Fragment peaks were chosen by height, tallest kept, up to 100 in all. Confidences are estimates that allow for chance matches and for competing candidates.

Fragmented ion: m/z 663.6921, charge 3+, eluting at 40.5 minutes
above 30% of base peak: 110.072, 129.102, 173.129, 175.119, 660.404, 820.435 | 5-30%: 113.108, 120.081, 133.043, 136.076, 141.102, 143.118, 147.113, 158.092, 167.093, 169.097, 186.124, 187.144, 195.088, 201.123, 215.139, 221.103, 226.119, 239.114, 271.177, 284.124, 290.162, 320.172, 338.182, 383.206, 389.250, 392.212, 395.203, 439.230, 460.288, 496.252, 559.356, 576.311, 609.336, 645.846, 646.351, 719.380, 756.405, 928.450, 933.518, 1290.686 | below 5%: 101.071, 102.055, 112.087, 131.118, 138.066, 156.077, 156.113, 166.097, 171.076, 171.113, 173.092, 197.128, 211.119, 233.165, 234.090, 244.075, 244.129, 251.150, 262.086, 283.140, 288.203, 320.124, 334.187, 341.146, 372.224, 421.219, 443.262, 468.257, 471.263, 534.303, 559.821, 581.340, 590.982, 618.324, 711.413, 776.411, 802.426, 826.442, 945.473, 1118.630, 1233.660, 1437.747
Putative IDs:
1. SLHTLFGDK(+57.02)LC(+57.02)TVATLR (prob. 0.80)
2. SLHTLFGD(+57.02)KLC(+57.02)TVATLR (prob. 0.05)
Assignments under the best match:
* 110.072 = H immonium
* 820.435 = y7
* 660.404 = y6
* 175.119 = y1
* 173.129 = a2
* 933.518 = y8
* 120.081 = F immonium
* 460.288 = y4
* 187.144 = int(TL-CO)
* 559.356 = y5
* 338.182 = b3
* 239.114 = int(HT)
* 320.172 = b3-H2O
* 215.139 = int(TL)
* 133.043 = C(cam) immonium
* 389.250 = y3
* 186.124 = y3-H2O(2+)
* 201.123 = b2
* 1290.686 = y11
* 439.230 = b4
* 646.351 = y11(2+) 13C
* 271.177 = y2-NH3
* 719.380 = y12(2+)
* 756.405 = b7
* 158.092 = y1-NH3
* 221.103 = int(HT-H2O)
* 645.846 = y11(2+)
* 576.311 = b10-H2O(2+)
* 143.118 = int(VA-CO)
* 421.219 = b4-H2O
* 1118.630 = y9
* 443.262 = y4-NH3
* 559.821 = y9(2+)
* 288.203 = y2
* 320.124 = int(FGD)
* 262.086 = int(C(+57.02)T)
* 1437.747 = y12
* 251.150 = int(LH)
* 534.303 = b5-H2O
* 112.087 = R-NH3 immonium
* 173.092 = int(AT)
* 372.224 = y3-NH3
* 1233.660 = y10
* 211.119 = int(HT-CO)
* 234.090 = int(C(+57.02)T-CO)
* 802.426 = y7-H2O
* 197.128 = int(TL-H2O)
* 826.442 = y14(2+)
* 171.113 = int(VA)
* 244.075 = int(C(+57.02)T-H2O)

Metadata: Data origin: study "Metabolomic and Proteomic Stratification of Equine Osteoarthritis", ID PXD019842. organism=Equus caballus. Conditions of this sample: material: synovial fluid; extract: native (no depletion). The protein sample was treated with trypsin for digestion. The mass spectrometer used for acquisition was Q Exactive.